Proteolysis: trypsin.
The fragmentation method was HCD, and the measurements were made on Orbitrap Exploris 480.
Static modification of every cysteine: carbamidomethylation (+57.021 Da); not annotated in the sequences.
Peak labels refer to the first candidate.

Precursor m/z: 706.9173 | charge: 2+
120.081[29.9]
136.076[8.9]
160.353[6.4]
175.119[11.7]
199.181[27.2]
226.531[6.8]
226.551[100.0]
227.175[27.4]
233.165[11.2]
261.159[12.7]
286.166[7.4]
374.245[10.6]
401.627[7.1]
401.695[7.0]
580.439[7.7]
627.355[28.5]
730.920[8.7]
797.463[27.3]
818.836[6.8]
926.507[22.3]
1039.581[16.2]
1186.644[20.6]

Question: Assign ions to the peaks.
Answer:
- imm F, 120.081
- y1+, 175.119
- a2+, 199.181
- b2+, 227.175
- internal-LF-CO, 233.165
- internal-LF, 261.159
- b3+, 374.245
- y5+, 627.355
- y7+, 797.463
- y8+, 926.507
- y9+, 1039.581
- y10+, 1186.644

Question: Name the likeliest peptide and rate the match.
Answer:
#1 ILFLEGLPNLQR, 99%

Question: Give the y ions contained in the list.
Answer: y1, y5, y7, y8, y9 and y10.

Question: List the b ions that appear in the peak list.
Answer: b2 and b3.